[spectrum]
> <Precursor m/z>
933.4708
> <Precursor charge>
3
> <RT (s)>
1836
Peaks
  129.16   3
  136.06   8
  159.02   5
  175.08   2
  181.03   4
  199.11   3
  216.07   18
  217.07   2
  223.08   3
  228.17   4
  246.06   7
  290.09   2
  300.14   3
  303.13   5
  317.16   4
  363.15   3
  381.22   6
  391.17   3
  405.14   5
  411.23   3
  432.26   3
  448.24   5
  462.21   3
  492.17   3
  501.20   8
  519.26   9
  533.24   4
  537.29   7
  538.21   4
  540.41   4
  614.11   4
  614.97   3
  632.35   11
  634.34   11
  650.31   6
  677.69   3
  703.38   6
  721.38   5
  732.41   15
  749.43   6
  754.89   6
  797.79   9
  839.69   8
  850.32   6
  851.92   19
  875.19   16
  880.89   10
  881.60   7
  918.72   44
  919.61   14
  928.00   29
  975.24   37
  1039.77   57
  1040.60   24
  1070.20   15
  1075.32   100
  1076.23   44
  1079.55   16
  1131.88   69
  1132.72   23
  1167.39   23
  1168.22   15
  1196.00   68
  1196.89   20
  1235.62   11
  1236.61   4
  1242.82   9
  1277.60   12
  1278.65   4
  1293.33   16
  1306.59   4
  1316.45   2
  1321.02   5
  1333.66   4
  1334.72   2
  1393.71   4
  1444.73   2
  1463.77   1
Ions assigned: 1075.32: y20++ | 1131.88: y21++ | 1196.00: y23++ | 1039.77: y19++ | 918.72: y17++ | 975.24: y18++ | 1167.39: y22++ | 851.92: y24+++ | 875.19: y16++ | 1277.60: y24++ | 634.34: y6+ | 632.35: b7-H2O+ | 880.89: y25+++ | 519.26: b6-H2O+ | 797.79: y23+++ | 839.69: y15++ | 136.06: immonium Y | 246.06: b3+ | 537.29: b6+ | 650.31: b7+ | 850.32: b9+ | 381.22: a4+ | 703.38: b8-H2O+ | 749.43: y7+ | 159.02: b2+ | 1321.02: y25++ | 721.38: b8+ | 448.24: b5-H2O+ | 405.14: y3+ | 1333.66: y12+ | 228.17: b3-H2O+ | 533.24: y5+ | 462.21: y4+ | 391.17: b4-H2O+ | 1334.72: y12+ isotope | 175.08: y1+ | 1444.73: y13-H2O+
Putative peptide: TGSYGALAEISASKEAQKEKDTAGVMR - firm
Modifications: none; Calculated monoisotopic mass: 2797.3916 Da; Matched intensity: 62%; From protein: Protein phosphatase 1 regulatory subunit 12A (Ppp1r12a, Q9DBR7); Position in protein: 443-469; Taxon: Mus musculus; Order not fixed by the main ion series: T1-G2, S13-E15, A16-K20, V25-M26

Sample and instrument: organism=Mus musculus. Digested with trypsin. MS instrument: Orbitrap Fusion | fragmentation: HCD. Low-resolution MS/MS; allow 0.5 m/z on fragment masses.